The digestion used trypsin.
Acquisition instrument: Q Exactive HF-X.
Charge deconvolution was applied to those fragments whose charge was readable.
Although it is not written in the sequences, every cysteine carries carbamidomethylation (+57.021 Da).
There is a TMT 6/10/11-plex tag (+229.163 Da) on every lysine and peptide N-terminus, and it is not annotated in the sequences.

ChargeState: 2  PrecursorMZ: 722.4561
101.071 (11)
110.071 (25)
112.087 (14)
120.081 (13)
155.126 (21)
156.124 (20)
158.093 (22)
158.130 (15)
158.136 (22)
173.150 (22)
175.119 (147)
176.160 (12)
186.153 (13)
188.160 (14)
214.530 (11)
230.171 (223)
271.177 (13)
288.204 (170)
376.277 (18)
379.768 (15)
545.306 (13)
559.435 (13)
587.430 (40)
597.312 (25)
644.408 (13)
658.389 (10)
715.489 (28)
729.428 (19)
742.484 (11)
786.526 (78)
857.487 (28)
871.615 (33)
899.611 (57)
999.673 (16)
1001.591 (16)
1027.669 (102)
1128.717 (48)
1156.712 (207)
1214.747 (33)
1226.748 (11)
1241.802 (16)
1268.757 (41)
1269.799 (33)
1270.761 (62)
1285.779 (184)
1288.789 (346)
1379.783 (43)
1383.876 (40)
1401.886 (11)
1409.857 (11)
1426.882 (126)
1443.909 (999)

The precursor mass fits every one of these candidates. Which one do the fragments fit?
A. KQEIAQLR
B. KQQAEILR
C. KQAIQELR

Answer: C
How many b and y ions does each candidate match? 8 for A, 8 for B and 13 for C.

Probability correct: 99%
Assigned peaks:
imm(Q)	101.071
imm(R-NH3)	112.087
y1-NH3+	158.093
y1+	175.119
intact tag	230.171
y2-NH3+	271.177
y2+	288.204
y4+	545.306
a1+	559.435
b1+	587.430
y5+	658.389
b2+	715.489
y6+	729.428
b3+	786.526
y7+	857.487
a4+	871.615
b4+	899.611
a5+	999.673
b5+	1027.669
a6+	1128.717
b6+	1156.712
a7+	1241.802
b7+	1269.799
precursor+	1443.909